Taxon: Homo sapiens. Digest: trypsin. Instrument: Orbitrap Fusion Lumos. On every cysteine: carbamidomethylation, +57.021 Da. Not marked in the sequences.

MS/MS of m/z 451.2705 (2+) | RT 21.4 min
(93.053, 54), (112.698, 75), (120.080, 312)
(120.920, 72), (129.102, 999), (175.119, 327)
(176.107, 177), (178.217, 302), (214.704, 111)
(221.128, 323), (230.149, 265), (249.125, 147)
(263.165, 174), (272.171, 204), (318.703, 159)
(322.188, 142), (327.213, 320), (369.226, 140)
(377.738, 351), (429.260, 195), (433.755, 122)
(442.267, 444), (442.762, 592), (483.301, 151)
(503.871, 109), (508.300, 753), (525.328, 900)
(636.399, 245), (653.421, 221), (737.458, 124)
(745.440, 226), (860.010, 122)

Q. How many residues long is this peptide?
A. 7 residues in total.

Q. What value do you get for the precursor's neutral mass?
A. 900.526 Da. Working: subtract the proton mass 1.00728 from the m/z, then multiply by 2.

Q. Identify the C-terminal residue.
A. The residue is arginine (R).

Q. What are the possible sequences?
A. FTKPRPR
Confidence: firm

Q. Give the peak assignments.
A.
imm(F): 120.080
y1: 175.119
a2: 221.128
int(TK): 230.149
b2: 249.125
y4^2+: 263.165
y2: 272.171
y5-NH3^2+: 318.703
y5^2+: 327.213
y6-NH3^2+: 369.226
y6^2+: 377.738
precursor-H2O^2+: 442.267
precursor-NH3^2+: 442.762
int(TKPR): 483.301
y4-NH3: 508.300
y4: 525.328
y5-NH3: 636.399
y5: 653.421

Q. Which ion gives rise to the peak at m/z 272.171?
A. Peak at m/z 272.171, assigned y2: the last 2 residues (PR), charge 1+.